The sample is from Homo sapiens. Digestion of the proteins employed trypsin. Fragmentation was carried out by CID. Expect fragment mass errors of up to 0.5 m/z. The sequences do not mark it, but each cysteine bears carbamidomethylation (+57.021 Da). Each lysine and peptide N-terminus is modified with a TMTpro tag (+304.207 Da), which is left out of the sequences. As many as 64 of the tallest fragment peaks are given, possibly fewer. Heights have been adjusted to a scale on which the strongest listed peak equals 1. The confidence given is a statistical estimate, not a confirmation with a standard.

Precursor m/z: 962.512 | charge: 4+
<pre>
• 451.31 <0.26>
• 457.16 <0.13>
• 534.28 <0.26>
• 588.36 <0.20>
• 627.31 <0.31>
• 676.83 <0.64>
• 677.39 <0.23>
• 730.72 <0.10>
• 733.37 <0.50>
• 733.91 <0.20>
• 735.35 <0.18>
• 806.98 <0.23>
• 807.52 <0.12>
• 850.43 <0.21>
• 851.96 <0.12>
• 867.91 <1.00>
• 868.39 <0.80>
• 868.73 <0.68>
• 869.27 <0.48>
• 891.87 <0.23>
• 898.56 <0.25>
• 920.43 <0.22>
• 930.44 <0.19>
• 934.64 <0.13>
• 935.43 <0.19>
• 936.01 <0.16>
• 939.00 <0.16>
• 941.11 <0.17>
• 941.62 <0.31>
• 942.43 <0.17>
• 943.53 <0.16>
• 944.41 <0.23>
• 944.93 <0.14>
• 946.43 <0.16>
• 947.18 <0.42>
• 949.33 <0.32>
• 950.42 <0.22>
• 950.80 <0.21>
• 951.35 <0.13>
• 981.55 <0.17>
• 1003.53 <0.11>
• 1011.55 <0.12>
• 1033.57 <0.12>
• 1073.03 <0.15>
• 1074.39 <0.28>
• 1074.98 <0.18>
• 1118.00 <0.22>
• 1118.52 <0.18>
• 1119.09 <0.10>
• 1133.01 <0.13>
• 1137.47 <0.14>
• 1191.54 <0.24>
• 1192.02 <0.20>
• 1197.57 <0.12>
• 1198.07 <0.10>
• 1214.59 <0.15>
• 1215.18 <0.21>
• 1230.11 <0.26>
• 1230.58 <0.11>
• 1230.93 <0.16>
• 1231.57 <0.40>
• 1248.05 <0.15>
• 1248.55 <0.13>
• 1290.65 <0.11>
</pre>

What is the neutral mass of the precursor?
Multiplying (m/z − 1.00728) by 4 gives a neutral mass of 3846.019 Da.

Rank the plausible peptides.
KNTDSVVIFSGEGSDELTQGYIYFHK
P(correct): 0.99
Not ruled out: none

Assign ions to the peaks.
451.31 [y1], 534.28 [b4++], 588.36 [y2], 627.31 [b6++], 676.83 [b7++], 733.37 [b8++], 735.35 [y3], 806.98 [b9++], 898.56 [y4], 934.64 [b3-H2O or b12-H2O++], 981.55 [y14++], 1011.55 [y5], 1073.03 [b15++], 1074.39 [y16++], 1118.00 [y17++], 1191.54 [y18++], 1231.57 [y7], 1248.05 [y19++]

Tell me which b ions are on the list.
b4, b6, b7, b8, b9 and b15.

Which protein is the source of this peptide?
Asparagine synthetase [glutamine-hydrolyzing] (ASNS, P08243), residues 354 to 379.